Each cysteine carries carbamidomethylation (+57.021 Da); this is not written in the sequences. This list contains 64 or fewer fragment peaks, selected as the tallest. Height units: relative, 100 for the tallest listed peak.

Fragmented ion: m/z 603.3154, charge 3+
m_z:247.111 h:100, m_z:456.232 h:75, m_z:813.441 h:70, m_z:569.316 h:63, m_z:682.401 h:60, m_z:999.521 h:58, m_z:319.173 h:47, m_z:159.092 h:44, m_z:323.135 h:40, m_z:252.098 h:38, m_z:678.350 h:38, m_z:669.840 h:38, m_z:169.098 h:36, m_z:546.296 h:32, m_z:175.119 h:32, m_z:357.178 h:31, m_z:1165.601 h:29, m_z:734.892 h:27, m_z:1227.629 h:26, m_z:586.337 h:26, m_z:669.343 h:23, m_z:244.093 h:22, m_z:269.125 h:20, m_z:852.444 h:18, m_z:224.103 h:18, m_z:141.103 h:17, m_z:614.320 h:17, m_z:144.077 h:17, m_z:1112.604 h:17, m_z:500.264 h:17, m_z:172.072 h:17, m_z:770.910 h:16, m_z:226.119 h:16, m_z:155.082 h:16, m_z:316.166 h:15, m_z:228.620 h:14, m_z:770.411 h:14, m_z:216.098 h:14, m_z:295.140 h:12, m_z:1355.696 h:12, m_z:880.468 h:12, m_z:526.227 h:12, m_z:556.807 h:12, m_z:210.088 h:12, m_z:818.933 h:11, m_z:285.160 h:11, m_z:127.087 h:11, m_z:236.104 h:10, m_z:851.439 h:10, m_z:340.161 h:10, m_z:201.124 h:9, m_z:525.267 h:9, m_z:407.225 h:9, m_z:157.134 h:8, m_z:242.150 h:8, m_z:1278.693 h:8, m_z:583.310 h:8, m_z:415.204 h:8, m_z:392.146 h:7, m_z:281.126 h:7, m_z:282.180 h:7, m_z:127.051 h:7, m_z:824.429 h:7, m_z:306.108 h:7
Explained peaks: 127.087 is internal GP-CO, 141.103 is internal PA-CO, 144.077 is a2, 155.082 is internal GP, 159.092 is immonium W, 169.098 is internal PA, 172.072 is b2, 175.119 is y1, 216.098 is internal QD-CO, 226.119 is internal GPA, 228.620 is y4^2+, 242.150 is internal IQ, 244.093 is internal QD, 252.098 is b3-NH3, 269.125 is b3, 282.180 is internal PAI, 285.160 is y5^2+, 319.173 is y3, 323.135 is b4-NH3, 340.161 is b4, 357.178 is internal IQD, 407.225 is y7^2+, 415.204 is internal DLW, 456.232 is y4, 500.264 is y8^2+, 525.267 is internal PAIQD, 546.296 is y14^3+, 556.807 is y9^2+, 569.316 is y5, 614.320 is y10^2+, 669.343 is y11-H2O^2+, 669.840 is y11-NH3^2+, 678.350 is y11^2+, 682.401 is y6, 734.892 is y12^2+, 770.411 is y13^2+, 770.910 is y13^2+ M+1, 813.441 is y7, 818.933 is y14^2+, 999.521 is y8, 1112.604 is y9, 1227.629 is y10, 1355.696 is y11
Best match: NGPAIQDLWMLLHGSR 0.99
PTMs: none
Molecular formula: C80H126N24O22S
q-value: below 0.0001
From protein: Stress response kinase A (srkA, A0A6L9JJK0)
Protein's organism: Photorhabdus laumondii
Neutral mass: 1806.924 Da
Order not fixed by the main ion series: N1-G2, G14-S15

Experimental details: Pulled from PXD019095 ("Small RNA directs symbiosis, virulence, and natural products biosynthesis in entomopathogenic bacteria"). The sample was obtained from Photorhabdus laumondii. Protein digestion was performed with trypsin. Which instrument? Q Exactive.